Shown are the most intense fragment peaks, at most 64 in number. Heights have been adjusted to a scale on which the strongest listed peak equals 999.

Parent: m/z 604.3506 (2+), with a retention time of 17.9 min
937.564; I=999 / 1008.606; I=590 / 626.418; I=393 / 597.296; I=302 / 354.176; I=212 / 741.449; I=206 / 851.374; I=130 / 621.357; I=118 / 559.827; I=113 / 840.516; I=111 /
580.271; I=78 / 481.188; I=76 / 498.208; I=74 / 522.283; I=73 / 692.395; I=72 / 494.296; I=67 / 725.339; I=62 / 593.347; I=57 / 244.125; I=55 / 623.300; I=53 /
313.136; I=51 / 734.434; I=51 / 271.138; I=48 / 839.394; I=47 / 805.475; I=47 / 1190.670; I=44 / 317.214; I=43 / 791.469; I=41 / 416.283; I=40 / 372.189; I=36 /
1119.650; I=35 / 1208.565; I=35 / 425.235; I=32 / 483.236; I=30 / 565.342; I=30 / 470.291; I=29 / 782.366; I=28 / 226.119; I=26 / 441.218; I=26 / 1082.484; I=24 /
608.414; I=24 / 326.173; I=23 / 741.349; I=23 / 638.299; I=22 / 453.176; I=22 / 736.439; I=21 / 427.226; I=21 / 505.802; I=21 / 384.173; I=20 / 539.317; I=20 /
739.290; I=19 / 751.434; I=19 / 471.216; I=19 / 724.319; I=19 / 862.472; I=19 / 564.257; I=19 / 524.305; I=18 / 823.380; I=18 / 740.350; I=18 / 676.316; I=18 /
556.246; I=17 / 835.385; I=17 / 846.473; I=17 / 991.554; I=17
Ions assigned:
y3 317.214
y4 416.283
y6 626.418
y7 741.449
y8 840.516
y9 937.564
y10 1008.606
b3 271.138
y11-NH3 1119.650
y11-H2O(2+) 559.827
internal VDPI 425.235
internal PVDPIV 621.357
Proposed sequence: AQAPVDPIVLGK
How sure: high
Modified residues: none
Chemical formula: C55H94N14O16
Intensity explained: 54%
Bonds covered: 7 of 11
Observed mass: 1206.687 Da

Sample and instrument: enzyme=trypsin. Spectra from timsTOF Pro.